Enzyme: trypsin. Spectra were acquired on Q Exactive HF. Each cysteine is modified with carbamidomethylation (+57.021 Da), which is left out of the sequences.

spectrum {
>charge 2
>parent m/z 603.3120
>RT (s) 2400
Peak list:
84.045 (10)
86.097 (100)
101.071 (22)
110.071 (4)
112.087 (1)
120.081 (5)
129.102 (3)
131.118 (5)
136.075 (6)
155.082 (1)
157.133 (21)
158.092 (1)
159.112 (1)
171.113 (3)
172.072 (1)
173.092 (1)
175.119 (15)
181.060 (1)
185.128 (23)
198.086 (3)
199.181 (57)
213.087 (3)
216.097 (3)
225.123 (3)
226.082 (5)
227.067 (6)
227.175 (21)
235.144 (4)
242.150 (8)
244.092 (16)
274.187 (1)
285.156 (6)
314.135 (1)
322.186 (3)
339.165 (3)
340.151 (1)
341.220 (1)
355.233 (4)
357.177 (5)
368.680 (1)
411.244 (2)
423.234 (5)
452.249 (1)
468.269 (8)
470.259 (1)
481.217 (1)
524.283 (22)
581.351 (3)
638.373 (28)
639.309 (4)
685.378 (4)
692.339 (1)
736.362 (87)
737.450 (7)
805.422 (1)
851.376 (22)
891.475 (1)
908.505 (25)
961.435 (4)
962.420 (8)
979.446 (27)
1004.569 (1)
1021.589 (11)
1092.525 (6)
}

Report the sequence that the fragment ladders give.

Precursor: m/z 603.3120; charge: 2+; neutral mass: 1204.609 Da.

y ions in order from the C-terminus, measured from water plus a proton (19.018):
y1 175.119: +156.101 = R
y2 322.186: +147.067 = F
y3 423.234: +101.048 = T
y4 524.283: +101.049 = T
y5 639.309: +115.026 = D
y6 736.362: +97.053 = P
y8 979.446: +243.084 = a gap, perhaps D + Q, or E + N, or G + W
y9 1092.525: +113.079 = L/I
Gap between the last y ion and the whole peptide (MH+): 113.09 = L/I

b ions read from the N-terminal end; the starting point is a proton (1.007):
b2 227.175: +226.168 = maybe L/I + L/I
b3 355.233: +128.058 = Q
b4 470.259: +115.026 = D

Peptide match ILQDPDTTFR; calc. mass 1204.609 Da. These steps cannot tell L from I.

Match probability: 99%
Fragment matches: 84.05 [immonium Q-NH3] | 86.10 [immonium L/I] | 101.07 [immonium Q] | 112.09 [immonium R-NH3] | 120.08 [immonium F] | 158.09 [y1-NH3] | 175.12 [y1] | 199.18 [a2] | 213.09 [int. DP] | 216.10 [int. QD-CO] | 227.18 [b2] | 242.15 [int. LQ] | 244.09 [int. QD] | 314.14 [int. PDT] | 322.19 [y2] | 355.23 [b3] | 357.18 [int. LQD] | 368.68 [y6 2+] | 423.23 [y3] | 452.25 [b4-H2O] | 470.26 [b4] | 481.22 [y8-H2O 2+] | 524.28 [y4] | 639.31 [y5] | 736.36 [y6] | 961.44 [y8-H2O] | 962.42 [y8-NH3] | 979.45 [y8] | 1092.53 [y9]